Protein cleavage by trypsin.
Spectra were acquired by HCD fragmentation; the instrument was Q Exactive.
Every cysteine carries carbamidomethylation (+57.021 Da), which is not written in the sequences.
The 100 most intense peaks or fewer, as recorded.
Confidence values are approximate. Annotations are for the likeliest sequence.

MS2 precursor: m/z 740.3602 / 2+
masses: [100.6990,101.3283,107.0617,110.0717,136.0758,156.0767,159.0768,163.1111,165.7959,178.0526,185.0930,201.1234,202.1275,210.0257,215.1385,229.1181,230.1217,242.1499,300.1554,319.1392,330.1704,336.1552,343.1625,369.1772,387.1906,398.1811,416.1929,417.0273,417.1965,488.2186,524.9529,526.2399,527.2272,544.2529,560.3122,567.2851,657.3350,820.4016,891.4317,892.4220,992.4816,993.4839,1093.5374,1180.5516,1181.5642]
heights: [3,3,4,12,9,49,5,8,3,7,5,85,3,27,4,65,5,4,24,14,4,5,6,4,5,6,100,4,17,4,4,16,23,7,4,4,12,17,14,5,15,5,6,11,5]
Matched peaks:
- y1 +H, 156.0767
- y2 +Y, 319.1392
- y3 +P, 416.1929
- y4 +Q, 544.2529
- y5 +L, 657.3350
- y6 +Y, 820.4016
- y7 +A, 891.4317
- y8 +T, 992.4816
- y9 +T, 1093.5374
- y10 +S, 1180.5516
- b2 +DL, 229.1181
- b3 +A, 300.1554
- b4 +S, 387.1906
- y3-18, 398.1811
- y4-18, 526.2399
- y4-17, 527.2272
- b4-18, 369.1772
- a2, 201.1234
- int AS, 159.0768
- int LQ, 242.1499
- int TAY, 336.1552
- immonium H, 110.0717
- immonium Y, 136.0758
- a2 isotope, 202.1275
- b2 isotope, 230.1217
- y3 isotope, 417.1965
- y8 isotope, 993.4839
- y10 isotope, 1181.5642
Proposed peptide: DLASTTAYLQPYH, probability 0.99
Calculated mass: 1478.7042 Da
Share of listed intensity explained: 85%
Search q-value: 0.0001
Observed mass: 1478.706 Da
Residues whose order the peaks leave open: D1-L2